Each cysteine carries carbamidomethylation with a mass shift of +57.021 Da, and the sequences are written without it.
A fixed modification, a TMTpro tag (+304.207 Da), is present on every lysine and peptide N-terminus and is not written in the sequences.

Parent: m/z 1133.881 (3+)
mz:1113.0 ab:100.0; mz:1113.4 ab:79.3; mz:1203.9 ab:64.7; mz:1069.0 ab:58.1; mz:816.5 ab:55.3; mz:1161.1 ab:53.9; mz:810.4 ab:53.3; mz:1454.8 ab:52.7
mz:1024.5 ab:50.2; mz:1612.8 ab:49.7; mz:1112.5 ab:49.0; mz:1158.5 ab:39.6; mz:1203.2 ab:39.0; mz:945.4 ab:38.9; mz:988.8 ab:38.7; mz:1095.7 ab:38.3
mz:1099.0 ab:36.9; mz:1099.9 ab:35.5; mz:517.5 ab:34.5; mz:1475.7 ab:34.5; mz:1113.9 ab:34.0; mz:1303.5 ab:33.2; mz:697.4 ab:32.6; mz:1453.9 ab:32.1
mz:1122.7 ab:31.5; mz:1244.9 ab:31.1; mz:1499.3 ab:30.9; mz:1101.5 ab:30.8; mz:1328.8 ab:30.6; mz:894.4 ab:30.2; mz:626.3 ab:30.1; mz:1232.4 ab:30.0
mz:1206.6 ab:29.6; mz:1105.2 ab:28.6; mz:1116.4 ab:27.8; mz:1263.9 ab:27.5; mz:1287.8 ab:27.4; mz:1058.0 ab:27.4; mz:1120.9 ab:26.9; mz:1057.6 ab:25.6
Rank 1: VLWLGDCDM[Oxidation]SDSSCSSLAATLLANHSLR
Probability correct: 0.90
Modifications: oxidation on M9
Monoisotopic mass: 3398.6230 Da
Observed mass: 3398.621 Da
Fragment annotation: y20++ = 1069.0, b4+ = 816.5, y7+ = 810.4, y9+ = 1024.5, b11+ = 1612.8, b6+ = 988.8, y10+ = 1095.7, b2+ = 517.5, y6+ = 697.4, y14+ = 1453.9, y17++ = 894.4, y5+ = 626.3, y22++ = 1206.6, y23++ or b8+ = 1263.9

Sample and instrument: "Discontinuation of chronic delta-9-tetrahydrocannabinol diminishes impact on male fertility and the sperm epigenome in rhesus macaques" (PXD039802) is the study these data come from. The sample is from Macaca mulatta. Sample details: run type: fraction series; material: seminal fluid; mixed conditions: pre-THC, moderate THC, heavy THC and post-discontinuation samples plus pooled reference. Protein digestion was performed with trypsin. Instrument used: Orbitrap Fusion. Fragment m/z values are accurate only to about 0.5.